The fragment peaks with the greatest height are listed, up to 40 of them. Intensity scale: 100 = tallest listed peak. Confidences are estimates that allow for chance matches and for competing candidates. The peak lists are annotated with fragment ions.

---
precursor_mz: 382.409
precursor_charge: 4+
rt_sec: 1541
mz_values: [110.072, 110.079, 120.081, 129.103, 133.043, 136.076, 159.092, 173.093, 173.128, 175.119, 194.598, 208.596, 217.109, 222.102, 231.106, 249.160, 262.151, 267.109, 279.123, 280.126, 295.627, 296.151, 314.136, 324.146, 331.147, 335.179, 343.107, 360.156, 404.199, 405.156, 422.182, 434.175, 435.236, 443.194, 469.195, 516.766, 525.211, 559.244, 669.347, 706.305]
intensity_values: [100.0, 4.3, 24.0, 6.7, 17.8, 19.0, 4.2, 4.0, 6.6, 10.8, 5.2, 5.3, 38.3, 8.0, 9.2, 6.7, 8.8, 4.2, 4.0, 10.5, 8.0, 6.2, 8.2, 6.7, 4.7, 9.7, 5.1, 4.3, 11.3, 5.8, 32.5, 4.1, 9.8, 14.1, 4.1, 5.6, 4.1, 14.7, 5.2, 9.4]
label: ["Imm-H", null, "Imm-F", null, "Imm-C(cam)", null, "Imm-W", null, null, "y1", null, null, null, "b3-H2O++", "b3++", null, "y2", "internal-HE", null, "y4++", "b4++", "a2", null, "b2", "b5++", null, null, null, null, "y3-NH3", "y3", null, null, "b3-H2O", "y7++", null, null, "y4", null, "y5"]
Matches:
  HWHEAC(+57.02)FHC(+57.02)SR: 0.99
Chemical formula: C65H87N23O17S2 | Backbone bonds with an ion: 9 of 10 | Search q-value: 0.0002 | Residues whose order the peaks leave open: H1-W2

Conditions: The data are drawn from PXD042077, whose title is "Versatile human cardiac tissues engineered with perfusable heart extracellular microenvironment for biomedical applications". Organism: Sus scrofa domesticus. Sample details: material: decellularized heart extracellular matrix hydrogel. Digestion was done with trypsin. Note that the data were acquired on Q Exactive HF with HCD fragmentation.